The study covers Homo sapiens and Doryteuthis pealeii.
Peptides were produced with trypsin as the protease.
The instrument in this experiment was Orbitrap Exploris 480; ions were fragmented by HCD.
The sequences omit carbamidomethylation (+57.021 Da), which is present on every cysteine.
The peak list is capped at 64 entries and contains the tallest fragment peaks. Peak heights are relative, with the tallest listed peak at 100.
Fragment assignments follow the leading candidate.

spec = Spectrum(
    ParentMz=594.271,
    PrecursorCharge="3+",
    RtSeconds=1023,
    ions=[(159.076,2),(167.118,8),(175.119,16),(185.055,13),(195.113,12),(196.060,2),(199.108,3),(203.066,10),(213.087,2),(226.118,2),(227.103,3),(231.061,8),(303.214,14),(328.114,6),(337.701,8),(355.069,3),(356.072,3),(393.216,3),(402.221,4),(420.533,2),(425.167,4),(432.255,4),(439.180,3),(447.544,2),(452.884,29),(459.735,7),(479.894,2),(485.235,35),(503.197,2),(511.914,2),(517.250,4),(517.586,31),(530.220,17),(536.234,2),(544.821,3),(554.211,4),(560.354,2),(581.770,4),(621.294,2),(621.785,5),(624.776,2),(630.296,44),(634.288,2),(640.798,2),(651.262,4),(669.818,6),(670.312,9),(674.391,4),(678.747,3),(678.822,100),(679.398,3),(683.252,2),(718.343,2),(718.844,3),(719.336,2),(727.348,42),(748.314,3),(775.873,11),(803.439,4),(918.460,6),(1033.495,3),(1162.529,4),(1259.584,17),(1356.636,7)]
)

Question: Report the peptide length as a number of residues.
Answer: Peptide length = 15 residues.

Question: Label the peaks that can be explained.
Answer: 167.118 (internal PP-CO) | 175.119 (y(1)) | 195.113 (internal PP) | 199.108 (internal PE-CO) | 203.066 (a(2)) | 213.087 (internal DP) | 227.103 (internal PE) | 231.061 (b(2)) | 303.214 (y(2)) | 328.114 (b(3)) | 337.701 (y(5)^2) | 393.216 (y(6)-H2O^2) | 402.221 (y(6)^2) | 425.167 (b(4)) | 432.255 (y(3)) | 439.180 (internal PPED) | 459.735 (y(7)^2) | 485.235 (y(12)^3) | 517.250 (y(8)^2) | 517.586 (y(13)^3) | 536.234 (internal PPPED) | 554.211 (internal PPEDD) | 560.354 (y(4)) | 581.770 (y(9)^2) | 621.294 (y(10)-H2O^2) | 621.785 (y(10)-NH3^2) | 630.296 (y(10)^2) | 651.262 (internal PPPEDD) | 669.818 (y(11)-H2O^2) | 670.312 (y(11)-NH3^2) | 674.391 (y(5)) | 678.822 (y(11)^2) | 683.252 (internal PPEDDE) | 718.343 (y(12)-H2O^2) | 718.844 (y(12)-H2O^2 13C) | 727.348 (y(12)^2) | 748.314 (b(7)) | 775.873 (y(13)^2) | 803.439 (y(6)) | 918.460 (y(7)) | 1033.495 (y(8)) | 1162.529 (y(9)) | 1259.584 (y(10)) | 1356.636 (y(11))

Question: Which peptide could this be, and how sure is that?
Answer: DDPPPPEDDENKEKR, secure, 99%